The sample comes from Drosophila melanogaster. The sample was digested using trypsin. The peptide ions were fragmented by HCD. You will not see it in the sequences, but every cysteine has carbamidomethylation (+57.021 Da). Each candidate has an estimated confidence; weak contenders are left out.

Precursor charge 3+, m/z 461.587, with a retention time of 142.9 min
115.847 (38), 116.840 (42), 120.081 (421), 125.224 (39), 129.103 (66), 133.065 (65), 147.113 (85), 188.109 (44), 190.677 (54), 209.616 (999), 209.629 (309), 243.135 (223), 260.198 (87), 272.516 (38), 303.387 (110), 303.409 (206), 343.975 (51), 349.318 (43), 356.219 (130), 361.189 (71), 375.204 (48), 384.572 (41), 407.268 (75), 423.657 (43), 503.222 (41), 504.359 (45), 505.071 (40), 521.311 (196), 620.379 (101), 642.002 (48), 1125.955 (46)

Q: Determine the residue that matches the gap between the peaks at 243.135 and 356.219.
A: A residue mass of 113.084, that of leucine or isoleucine (L/I), matches the observed gap of 113.084.

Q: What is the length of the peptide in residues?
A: 11 residues long.

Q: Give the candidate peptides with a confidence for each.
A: IEIMEFVNFLK
Certainty: near certain

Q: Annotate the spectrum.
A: 120.081 imm. F | 243.135 b2 | 521.311 y4 | 356.219 b3 | 620.379 y5 | 260.198 y2 | 147.113 y1 | 407.268 y3 | 361.189 int(FVN) | 129.103 y1-H2O | 375.204 int(NFL) | 503.222 int(EIME)

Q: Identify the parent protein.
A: AFG3 like matrix AAA peptidase subunit 2, isoform A (Afg3l2, Q8T4G5), residues 338 to 348.

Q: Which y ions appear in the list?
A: y1, y2, y3, y4 and y5.

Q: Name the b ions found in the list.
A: b2 and b3.

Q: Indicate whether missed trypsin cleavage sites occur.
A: Zero missed sites.